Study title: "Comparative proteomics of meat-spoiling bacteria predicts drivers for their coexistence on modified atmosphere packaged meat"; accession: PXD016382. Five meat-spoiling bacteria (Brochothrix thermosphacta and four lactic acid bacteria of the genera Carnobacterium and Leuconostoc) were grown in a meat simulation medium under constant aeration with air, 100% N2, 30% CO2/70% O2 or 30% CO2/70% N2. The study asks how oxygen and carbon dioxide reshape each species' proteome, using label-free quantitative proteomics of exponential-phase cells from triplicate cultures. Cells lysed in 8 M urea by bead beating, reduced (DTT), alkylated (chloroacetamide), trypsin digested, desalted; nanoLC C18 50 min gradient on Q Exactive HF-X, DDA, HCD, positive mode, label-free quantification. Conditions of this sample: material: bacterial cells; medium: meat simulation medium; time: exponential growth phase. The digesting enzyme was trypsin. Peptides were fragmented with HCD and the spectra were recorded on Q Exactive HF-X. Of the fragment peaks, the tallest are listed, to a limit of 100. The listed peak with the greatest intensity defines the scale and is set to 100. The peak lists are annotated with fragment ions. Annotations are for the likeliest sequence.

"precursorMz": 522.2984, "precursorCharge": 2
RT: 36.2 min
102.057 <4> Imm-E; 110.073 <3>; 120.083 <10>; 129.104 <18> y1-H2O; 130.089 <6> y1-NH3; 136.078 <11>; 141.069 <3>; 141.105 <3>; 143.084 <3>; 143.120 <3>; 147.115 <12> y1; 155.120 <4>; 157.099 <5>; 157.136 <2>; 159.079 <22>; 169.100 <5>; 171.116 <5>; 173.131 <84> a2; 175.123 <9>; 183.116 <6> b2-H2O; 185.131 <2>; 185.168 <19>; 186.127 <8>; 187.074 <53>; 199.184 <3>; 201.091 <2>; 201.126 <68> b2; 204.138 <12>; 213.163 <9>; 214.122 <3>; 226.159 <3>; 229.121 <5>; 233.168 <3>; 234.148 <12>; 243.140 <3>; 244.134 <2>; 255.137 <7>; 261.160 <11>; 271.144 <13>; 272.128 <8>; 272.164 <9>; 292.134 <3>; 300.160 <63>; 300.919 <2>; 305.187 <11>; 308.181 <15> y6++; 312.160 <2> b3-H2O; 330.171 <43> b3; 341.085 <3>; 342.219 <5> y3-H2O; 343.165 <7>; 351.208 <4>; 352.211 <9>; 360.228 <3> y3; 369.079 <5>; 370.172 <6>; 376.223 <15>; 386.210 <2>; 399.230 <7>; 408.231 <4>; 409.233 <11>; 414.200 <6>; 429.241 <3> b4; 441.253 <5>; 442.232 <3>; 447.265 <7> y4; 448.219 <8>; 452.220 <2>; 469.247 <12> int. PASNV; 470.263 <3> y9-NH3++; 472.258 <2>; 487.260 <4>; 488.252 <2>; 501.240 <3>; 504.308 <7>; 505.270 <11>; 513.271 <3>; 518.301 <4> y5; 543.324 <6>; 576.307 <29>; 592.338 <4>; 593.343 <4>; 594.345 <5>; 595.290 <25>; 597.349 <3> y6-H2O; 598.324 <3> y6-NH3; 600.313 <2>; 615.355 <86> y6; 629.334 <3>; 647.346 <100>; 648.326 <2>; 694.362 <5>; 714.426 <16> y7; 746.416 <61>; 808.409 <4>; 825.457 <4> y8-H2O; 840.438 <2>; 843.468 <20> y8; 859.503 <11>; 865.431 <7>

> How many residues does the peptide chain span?
Residues: 10.

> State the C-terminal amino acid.
Residue: lysine (K).

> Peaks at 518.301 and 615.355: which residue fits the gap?
gap=97.054; residue=proline (P); residue mass=97.053

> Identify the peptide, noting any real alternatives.
SLEVPASNVK (firm, 98%)

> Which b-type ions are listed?
b2, b3 and b4.

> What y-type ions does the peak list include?
y1, y3, y4, y5, y6, y7 and y8.

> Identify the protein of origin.
Small ribosomal subunit protein uS8 (rpsH, A0A1D2LJB2, Brochothrix thermosphacta), residues 24 to 33.

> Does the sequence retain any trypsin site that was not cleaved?
No missed sites.